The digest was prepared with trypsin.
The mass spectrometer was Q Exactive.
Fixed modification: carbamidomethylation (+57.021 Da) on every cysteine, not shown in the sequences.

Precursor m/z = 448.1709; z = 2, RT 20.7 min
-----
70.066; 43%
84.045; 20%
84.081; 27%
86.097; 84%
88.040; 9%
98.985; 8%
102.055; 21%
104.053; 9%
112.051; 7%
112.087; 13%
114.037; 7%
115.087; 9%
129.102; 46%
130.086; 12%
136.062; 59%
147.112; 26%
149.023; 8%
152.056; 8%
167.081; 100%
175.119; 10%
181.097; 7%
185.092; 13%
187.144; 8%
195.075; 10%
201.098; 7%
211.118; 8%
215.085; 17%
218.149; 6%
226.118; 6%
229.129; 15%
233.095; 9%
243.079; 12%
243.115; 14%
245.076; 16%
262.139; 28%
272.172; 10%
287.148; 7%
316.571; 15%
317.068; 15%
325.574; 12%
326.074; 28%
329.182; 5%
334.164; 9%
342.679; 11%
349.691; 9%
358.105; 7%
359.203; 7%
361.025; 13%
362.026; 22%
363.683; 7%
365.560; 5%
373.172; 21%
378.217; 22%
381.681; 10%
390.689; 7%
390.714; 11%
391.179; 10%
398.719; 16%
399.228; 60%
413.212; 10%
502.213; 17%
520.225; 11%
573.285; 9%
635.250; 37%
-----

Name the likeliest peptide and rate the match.
EMDEEDK
Match probability: 0.99

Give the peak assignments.
imm. E-H2O = 84.05 | imm. K-NH3 = 84.08 | imm. D = 88.04 | a1 = 102.06 | imm. M = 104.05 | y1-H2O = 129.10 | y1-NH3 = 130.09 | y1 = 147.11 | a2 = 233.10 | b2-H2O = 243.08 | y2 = 262.14 | b3-H2O = 358.11 | y3-H2O = 373.17 | y3 = 391.18 | y4-H2O = 502.21 | y4 = 520.23 | y5 = 635.25

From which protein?
Coiled-coil domain-containing protein 72 (LOC114676367, F7H2I7, Macaca mulatta), residues 21 to 27 (shared; other genes: 5).

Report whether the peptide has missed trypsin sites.
No.

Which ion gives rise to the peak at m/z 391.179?
m/z 391.179 = y3; the last 3 residues (EDK), charge 1+.